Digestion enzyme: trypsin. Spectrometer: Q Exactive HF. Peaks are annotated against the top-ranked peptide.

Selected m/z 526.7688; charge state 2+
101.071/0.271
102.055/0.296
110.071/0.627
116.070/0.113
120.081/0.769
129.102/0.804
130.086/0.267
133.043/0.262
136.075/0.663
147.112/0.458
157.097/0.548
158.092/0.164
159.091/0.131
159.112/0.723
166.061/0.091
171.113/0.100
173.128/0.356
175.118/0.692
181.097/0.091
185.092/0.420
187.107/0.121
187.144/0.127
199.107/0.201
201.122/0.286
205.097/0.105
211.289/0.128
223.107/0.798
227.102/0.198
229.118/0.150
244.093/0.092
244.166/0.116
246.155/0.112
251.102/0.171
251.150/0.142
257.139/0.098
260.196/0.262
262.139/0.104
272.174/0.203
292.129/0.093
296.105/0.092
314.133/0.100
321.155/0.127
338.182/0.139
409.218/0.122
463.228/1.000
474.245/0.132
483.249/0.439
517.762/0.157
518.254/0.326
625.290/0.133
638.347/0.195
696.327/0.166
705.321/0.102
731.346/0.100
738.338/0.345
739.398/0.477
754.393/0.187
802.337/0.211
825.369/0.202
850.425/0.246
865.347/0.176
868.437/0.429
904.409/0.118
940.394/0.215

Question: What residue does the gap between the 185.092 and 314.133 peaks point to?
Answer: The gap is 129.041, which matches glutamate (E), residue mass 129.043.

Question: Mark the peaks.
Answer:
y(1): 147.112
y(2): 260.196
y(5): 638.347
y(6): 739.398
y(7): 868.437
y(8)^2+: 483.249
b(2): 185.092
b(3): 314.133
y(1)-H2O: 129.102
y(1)-NH3: 130.086
y(7)-H2O: 850.425
y(8)-H2O^2+: 474.245
a(2): 157.097
parent-H2O^2+: 517.762
parent-NH3^2+: 518.254
imm. Q: 101.071
imm. E: 102.055
imm. Y: 136.075

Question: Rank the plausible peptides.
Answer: SPETSYQIK, 99%

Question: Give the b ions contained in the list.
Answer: b2 and b3.

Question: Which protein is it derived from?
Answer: Death-associated protein kinase 3-like (LOC116288077, A0A6P8H5A6, Actinia tenebrosa), residues 20 to 28.

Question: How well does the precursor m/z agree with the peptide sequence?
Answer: theoretical_mz=526.7666; error=+4.2 ppm.

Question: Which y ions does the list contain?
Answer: y1, y2, y5, y6, y7 and y8.